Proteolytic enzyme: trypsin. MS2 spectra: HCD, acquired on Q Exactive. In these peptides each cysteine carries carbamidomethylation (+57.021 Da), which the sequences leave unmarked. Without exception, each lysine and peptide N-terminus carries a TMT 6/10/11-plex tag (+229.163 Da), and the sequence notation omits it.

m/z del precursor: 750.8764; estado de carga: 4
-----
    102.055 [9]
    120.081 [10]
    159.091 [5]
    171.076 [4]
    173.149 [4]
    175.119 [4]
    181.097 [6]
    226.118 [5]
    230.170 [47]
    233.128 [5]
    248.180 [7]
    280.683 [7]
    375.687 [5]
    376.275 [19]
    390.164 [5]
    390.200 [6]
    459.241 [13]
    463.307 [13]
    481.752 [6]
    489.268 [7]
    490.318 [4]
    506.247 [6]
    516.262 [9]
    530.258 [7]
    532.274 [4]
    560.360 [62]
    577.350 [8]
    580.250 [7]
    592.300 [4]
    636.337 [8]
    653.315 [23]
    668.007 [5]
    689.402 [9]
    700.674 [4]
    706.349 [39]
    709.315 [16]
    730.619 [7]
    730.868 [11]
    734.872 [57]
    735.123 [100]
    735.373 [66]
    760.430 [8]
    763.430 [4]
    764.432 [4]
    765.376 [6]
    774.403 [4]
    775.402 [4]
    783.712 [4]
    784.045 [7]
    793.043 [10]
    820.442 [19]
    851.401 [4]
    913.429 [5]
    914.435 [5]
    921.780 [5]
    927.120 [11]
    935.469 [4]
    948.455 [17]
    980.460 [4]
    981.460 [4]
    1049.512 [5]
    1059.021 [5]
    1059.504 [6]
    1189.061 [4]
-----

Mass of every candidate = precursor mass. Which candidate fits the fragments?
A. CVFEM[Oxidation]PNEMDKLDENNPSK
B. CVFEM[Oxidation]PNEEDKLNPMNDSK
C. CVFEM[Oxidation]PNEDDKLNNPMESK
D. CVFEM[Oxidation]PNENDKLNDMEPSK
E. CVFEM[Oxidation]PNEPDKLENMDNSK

D, i.e. CVFEM[Oxidation]PNENDKLNDMEPSK.

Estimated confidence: almost certain
Fragment assignments: immonium E at 102.055, immonium F at 120.081, tag ion at 230.170, y3 2+ at 280.683, y1 at 376.275, b1 at 390.200, y2 at 463.307, b2 at 489.268, y3 at 560.360, b3 at 636.337, y4 at 689.402, p-CH4SO 4+ at 734.872, p-CH4SO 4+ iso1 at 735.123, p-CH4SO 4+ iso2 at 735.373, y9 2+ at 760.430, b4 at 765.376, y5 at 820.442, y6 at 935.469, y7 at 1049.512
Another precursor seems to contribute: AACLESAQEPAGAWSNK [z=3] - y2 at 490.318, b3 at 532.274, y3 at 577.350, y4 at 763.430, b5 at 774.403